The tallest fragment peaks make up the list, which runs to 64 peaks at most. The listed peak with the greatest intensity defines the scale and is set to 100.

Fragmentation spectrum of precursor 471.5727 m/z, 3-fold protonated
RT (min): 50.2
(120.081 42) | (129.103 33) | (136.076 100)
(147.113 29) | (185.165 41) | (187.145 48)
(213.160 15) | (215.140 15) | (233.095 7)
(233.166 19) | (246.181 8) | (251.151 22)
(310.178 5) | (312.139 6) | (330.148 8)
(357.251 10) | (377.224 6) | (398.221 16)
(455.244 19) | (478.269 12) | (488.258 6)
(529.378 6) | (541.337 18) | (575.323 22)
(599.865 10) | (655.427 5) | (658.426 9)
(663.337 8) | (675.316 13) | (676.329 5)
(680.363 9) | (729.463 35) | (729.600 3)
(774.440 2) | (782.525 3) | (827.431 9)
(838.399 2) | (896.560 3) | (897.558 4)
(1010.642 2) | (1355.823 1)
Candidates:
1. LHFYNYPTMVK, 99%
Modified residues: none
Molecular formula: C68H97N15O16S
Precursor error: +0.3 ppm
Bonds covered: 8 of 10
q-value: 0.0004
Residues the ladder does not order: L1-H2, Y4-N5
Interpreted peaks:
136.076: immonium Y
120.081: immonium F
129.103: y1-H2O
147.113: y1
575.323: y5
251.151: b2
398.221: b3
675.316: b5
478.269: y4
246.181: y2
330.148: int(PTM)
233.095: int(TM)
312.139: int(PTM-H2O)
377.224: y3
838.399: b6

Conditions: Source organism: Plasmodium falciparum 3D7. Formaldehyde cross-linked ring-stage parasites, nuclear chromatin sonicated, anti-HA immunoprecipitation of dCas9-3HA, on-bead trypsin/LysC digestion, C18 StageTip desalting; nanoLC-MS/MS data-dependent label-free on Q Exactive HF-X. The sample: strain: 3D7. The proteins had been digested by trypsin. MS2 spectra: HCD, acquired on Q Exactive HF-X.